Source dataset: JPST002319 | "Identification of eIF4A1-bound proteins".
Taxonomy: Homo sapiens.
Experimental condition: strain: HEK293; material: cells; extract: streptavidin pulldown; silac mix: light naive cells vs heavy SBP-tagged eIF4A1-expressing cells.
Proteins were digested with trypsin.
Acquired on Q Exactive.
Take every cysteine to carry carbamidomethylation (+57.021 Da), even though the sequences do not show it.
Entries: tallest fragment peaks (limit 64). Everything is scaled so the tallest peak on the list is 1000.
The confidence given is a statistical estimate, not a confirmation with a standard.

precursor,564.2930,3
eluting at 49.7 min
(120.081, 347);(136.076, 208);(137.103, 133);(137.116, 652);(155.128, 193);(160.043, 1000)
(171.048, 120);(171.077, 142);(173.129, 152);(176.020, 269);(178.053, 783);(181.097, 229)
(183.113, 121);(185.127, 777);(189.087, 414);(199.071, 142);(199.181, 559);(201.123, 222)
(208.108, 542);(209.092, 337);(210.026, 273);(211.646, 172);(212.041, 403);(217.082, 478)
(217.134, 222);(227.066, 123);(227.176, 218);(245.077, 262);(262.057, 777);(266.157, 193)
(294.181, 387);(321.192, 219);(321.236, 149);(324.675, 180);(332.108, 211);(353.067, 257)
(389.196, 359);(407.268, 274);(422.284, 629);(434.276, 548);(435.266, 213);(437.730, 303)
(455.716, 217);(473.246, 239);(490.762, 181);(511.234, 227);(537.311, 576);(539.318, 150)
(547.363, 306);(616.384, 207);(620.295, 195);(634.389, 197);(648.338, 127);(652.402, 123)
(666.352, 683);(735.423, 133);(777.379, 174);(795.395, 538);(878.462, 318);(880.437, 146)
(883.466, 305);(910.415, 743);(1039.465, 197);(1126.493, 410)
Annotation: int LS-CO 173.129 | int LS-H2O 183.113 | y1 185.127 | int SE-CO 189.087 | int SE-H2O 199.071 | int LL-CO 199.181 | int LS 201.123 | b2-H2O 208.108 | b2-NH3 209.092 | y3++ 211.646 | int SE 217.082 | int ED-H2O 227.066 | int LL 227.176 | int ED 245.077 | b3-H2O 321.192 | y2 321.236 | y5-H2O++ 324.675 | int SED 332.108 | y6-H2O++ 389.196 | y3 422.284 | b4-H2O 434.276 | y7++ 455.716 | y8-H2O++ 511.234 | y4 537.311 | b5-H2O 547.363 | y10++ 620.295 | b6-H2O 634.389 | y5-H2O 648.338 | b6 652.402 | y5 666.352 | y6-H2O 777.379 | y6 795.395 | b8-H2O 878.462 | y7 910.415 | y8 1039.465 | y9 1126.493
Likeliest peptide: QPLLLSEDEEDTK(+8.01)R(+10.01)
P(correct): 99%
Next best: nothing close
Mods: a heavy SILAC label on K13 and a heavy SILAC label on R14; Molecular formula: C58[13C]12H117N13[15N]6O28; Calculated mass: 1689.8540 Da; Explained intensity: 58%; Bond coverage: 10 of 13; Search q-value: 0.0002; Residues whose order the peaks leave open: Q1-L4